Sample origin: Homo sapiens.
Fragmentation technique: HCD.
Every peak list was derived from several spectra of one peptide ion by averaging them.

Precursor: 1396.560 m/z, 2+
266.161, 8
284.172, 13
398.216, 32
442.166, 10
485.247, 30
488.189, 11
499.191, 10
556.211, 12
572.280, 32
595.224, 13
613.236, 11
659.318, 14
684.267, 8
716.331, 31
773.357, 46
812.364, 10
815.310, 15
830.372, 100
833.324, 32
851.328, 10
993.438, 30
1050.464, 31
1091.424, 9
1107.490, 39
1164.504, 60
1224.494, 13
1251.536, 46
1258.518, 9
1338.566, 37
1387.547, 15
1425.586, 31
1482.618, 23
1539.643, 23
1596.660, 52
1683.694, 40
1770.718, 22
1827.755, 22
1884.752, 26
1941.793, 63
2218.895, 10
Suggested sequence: GGGSSGGGGGGYGGGSSGGGSSSGGGYGGGSSSGGHK
Assignment confidence: confident
Chemical formula: C106H158N40O50
Calculated mass: 2791.1050 Da
Intensity explained: 94%
Cleavages seen: 24 of 36
Species: Homo sapiens
Residues whose order the peaks leave open: G1-G9, G10-Y12, H36-K37
Peak assignments: 284.172 = y2+, 398.216 = y4+, 485.247 = y5+, 572.280 = y6+, 659.318 = y7+, 716.331 = y8+, 773.357 = y9+, 830.372 = y10+, 993.438 = y11+, 1050.464 = y12+, 1107.490 = y13+, 1164.504 = y14+, 1251.536 = y15+, 1338.566 = y16+, 1425.586 = y17+, 1482.618 = y18+, 1539.643 = y19+, 1596.660 = y20+, 1683.694 = y21+, 1770.718 = y22+, 1827.755 = y23+, 1884.752 = y24+, 1941.793 = y25+, 2218.895 = y28+, 851.328 = b12+, 266.161 = y2-H2O+, 812.364 = y10-H2O+, 1258.518 = y33-H2O++, 442.166 = b7-H2O+, 499.191 = b8-H2O+, 556.211 = b9-H2O+, 613.236 = b10-H2O+, 833.324 = b12-H2O+, 1091.424 = b16-H2O+, 1387.547 = precursor-H2O++